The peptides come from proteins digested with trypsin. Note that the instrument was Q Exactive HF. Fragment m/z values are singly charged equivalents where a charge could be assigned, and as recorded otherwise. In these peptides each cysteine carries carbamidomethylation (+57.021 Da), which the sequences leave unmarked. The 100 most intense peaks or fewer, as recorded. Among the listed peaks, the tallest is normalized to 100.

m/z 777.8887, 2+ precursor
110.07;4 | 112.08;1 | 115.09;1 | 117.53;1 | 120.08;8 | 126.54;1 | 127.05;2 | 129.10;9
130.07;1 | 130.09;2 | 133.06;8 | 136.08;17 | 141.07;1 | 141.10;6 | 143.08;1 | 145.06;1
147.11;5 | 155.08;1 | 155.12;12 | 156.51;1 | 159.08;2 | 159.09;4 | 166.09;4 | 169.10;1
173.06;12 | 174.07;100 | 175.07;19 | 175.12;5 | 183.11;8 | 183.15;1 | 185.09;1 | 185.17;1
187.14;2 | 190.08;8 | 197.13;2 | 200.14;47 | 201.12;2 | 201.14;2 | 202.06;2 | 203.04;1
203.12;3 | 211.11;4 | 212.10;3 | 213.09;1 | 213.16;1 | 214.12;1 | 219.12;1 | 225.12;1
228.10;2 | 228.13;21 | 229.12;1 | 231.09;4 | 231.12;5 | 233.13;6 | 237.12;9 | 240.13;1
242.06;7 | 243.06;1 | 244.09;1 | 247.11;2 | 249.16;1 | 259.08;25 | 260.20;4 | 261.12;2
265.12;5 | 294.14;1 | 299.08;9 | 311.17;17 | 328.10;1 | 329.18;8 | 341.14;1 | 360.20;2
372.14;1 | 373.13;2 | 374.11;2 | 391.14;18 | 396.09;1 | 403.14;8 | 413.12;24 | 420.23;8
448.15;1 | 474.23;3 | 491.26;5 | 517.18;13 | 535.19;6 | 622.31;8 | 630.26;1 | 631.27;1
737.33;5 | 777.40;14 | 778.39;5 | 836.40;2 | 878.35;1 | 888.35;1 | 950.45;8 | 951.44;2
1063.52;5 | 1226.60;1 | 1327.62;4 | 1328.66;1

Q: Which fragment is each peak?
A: 147.11 [y1], 260.20 [y2], 420.23 [y3], 491.26 [y4], 622.31 [y5], 737.33 [y6], 836.40 [y7], 950.45 [y8], 1063.52 [y9], 1226.60 [y10], 228.13 [b2], 329.18 [b3], 129.10 [y1-H2O], 130.09 [y1-NH3], 211.11 [b2-NH3], 311.17 [b3-H2O], 474.23 [b4-H2O], 200.14 [a2], 136.08 [imm(Y)], 201.14 [a2 isotope]

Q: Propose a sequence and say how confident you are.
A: NITYINVDMACLK [high]

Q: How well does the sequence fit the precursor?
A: We calculate m/z 777.8864, so the error is +3.0 ppm.

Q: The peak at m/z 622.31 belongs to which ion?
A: Peak at m/z 622.31, assigned y5: the last 5 residues (MACLK), charge 1+.